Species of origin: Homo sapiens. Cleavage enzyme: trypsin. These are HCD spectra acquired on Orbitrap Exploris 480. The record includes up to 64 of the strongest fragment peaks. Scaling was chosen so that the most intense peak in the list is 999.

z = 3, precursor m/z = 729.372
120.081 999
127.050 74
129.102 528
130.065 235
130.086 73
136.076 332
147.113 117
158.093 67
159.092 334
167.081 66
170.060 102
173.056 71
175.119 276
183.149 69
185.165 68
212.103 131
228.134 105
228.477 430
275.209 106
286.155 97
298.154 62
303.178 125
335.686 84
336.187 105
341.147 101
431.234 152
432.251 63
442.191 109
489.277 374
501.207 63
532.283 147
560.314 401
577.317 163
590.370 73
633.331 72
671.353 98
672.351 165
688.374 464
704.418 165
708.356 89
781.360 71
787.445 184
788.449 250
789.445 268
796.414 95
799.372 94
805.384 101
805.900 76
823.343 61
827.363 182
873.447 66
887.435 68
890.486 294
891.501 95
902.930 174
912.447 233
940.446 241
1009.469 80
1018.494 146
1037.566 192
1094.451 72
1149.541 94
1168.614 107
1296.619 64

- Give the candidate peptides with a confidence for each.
  #1 KWVYPSEQMFWNAMLKK - 0.99

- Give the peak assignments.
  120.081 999 imm F
127.050 74 none
129.102 528 y1-H2O
130.065 235 none
130.086 73 y1-NH3
136.076 332 imm Y
147.113 117 y1
158.093 67 b2 2+
159.092 334 imm W
167.081 66 none
170.060 102 none
173.056 71 none
175.119 276 none
183.149 69 none
185.165 68 none
212.103 131 none
228.134 105 none
228.477 430 none
275.209 106 y2
286.155 97 none
298.154 62 b2-NH3
303.178 125 none
335.686 84 none
336.187 105 none
341.147 101 none
431.234 152 none
432.251 63 none
442.191 109 internal PSEQ
489.277 374 none
501.207 63 none
532.283 147 none
560.314 401 none
577.317 163 b4
590.370 73 y5
633.331 72 none
671.353 98 none
672.351 165 none
688.374 464 none
704.418 165 y6
708.356 89 none
781.360 71 none
787.445 184 none
788.449 250 none
789.445 268 none
796.414 95 none
799.372 94 none
805.384 101 y13 2+
805.900 76 none
823.343 61 none
827.363 182 none
873.447 66 none
887.435 68 none
890.486 294 y7
891.501 95 none
902.930 174 none
912.447 233 none
940.446 241 none
1009.469 80 none
1018.494 146 b8
1037.566 192 y8
1094.451 72 none
1149.541 94 b9
1168.614 107 y9
1296.619 64 b10

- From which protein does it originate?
  Holocytochrome c-type synthase (HCCS, P53701), residues 117 to 133.

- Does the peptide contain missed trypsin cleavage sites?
  The number of missed sites is 2: after K1 and K16.